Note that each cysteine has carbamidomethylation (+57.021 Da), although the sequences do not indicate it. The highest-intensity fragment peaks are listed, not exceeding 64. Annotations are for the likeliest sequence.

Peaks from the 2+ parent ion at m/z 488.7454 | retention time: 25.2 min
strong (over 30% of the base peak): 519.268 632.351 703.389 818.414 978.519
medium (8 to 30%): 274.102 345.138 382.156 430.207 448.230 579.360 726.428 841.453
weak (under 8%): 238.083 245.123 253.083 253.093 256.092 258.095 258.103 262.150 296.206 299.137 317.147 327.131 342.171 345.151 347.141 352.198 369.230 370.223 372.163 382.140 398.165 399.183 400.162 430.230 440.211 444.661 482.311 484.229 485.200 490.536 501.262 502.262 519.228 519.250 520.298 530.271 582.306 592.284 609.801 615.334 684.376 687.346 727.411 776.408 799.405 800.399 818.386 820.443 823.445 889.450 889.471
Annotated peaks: 262.150 y2 | 448.230 y3 | 519.268 y4 | 632.351 y5 | 703.389 y6 | 352.198 y6++ | 818.414 y7 | 889.450 y8 | 274.102 b3 | 345.138 b4 | 245.123 y2-NH3 | 800.399 y7-H2O | 256.092 b3-H2O | 327.131 b4-H2O | 440.211 b5-H2O | 317.147 a4
Likeliest peptide: SADAIAWSR
Probability: 99%
Precursor mass error: -1.2 ppm; Cleavages seen: 7 of 8; Species: Caulobacter vibrioides; Neutral mass: 975.476 Da

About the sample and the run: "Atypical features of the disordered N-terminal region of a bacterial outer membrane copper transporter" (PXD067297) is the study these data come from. Organism: Caulobacter vibrioides NA1000. Sample conditions: strain: NA1000; medium: PYE. The sample was digested using trypsin. MS instrument: timsTOF Pro.